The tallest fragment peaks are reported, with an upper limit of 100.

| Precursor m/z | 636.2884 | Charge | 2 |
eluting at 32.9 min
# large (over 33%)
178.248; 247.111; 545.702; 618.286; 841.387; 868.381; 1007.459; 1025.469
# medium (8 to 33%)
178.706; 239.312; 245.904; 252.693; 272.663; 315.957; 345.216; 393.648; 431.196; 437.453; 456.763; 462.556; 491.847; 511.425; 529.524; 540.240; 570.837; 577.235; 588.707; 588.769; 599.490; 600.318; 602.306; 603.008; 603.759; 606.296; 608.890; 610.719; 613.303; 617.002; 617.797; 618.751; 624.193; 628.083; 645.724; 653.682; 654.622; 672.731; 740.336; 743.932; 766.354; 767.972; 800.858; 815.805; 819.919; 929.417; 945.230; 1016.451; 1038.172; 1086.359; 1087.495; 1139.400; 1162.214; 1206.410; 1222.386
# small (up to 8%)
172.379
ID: SPASYHPTPSPM - near certain, 99%
Chemical formula: C56H82N14O18S; Monoisotopic mass: 1270.5652 Da; Precursor error: -2.3 ppm; Cleavages seen: 7 of 11; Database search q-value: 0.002; Protein: Transcription elongation factor SPT5 (SUPT5H, O00267); Organism: Homo sapiens; Observed mass: 1270.562 Da
Peaks accounted for: 247.111 -> y2, 431.196 -> y4, 766.354 -> y7, 929.417 -> y8, 1016.451 -> y9, 1087.495 -> y10, 740.336 -> b7, 841.387 -> b8, 1025.469 -> b10, 1007.459 -> b10-H2O

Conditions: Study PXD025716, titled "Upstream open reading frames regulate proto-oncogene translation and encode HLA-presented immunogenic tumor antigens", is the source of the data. Sampled organism(s): Homo sapiens. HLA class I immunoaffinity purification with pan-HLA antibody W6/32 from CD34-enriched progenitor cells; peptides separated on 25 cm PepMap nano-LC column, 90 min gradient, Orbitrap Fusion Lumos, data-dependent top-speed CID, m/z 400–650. No protease was added before measurement. MS/MS fragmentation: CID.